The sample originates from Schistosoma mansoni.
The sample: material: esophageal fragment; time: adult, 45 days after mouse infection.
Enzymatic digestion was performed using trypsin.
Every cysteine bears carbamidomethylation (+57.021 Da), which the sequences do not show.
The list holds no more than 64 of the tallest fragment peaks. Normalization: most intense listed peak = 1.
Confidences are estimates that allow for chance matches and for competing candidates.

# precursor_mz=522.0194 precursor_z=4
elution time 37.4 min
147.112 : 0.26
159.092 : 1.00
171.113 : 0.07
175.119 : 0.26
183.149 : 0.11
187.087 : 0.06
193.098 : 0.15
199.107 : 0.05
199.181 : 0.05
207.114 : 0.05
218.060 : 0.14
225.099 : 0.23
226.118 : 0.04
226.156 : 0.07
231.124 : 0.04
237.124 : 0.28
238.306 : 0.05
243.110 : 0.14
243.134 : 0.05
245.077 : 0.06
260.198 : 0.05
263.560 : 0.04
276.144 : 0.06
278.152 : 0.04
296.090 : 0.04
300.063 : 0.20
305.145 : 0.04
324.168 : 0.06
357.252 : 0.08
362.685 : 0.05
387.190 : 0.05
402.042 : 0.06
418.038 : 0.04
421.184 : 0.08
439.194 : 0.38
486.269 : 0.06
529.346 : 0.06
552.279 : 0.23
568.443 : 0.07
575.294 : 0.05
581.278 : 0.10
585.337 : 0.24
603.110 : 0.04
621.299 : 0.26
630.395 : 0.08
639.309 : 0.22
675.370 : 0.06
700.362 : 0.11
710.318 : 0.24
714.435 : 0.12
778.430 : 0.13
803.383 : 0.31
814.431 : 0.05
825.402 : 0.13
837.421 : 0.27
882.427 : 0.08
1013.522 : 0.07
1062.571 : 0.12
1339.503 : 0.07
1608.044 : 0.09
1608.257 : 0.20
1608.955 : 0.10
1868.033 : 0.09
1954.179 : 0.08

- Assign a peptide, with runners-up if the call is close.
  HSVDLSWTPPKHDGGNPIK (0.99)

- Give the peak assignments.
  147.112 (y1) | 260.198 (y2) | 357.252 (y3) | 585.337 (y6) | 700.362 (y7) | 837.421 (y8) | 1062.571 (y10) | 225.099 (b2) | 324.168 (b3) | 439.194 (b4) | 552.279 (b5) | 639.309 (b6) | 421.184 (b4-H2O) | 621.299 (b6-H2O) | 171.113 (int TP-CO) | 199.107 (int TP) | 226.156 (int PK) | 575.294 (int PPKHD) | 159.092 (imm W)

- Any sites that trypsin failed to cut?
  It contains 1, located after K11.

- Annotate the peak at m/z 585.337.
  Ion: y6. m/z: 585.337. Corresponds to the last 6 residues (GGNPIK), charge 1+.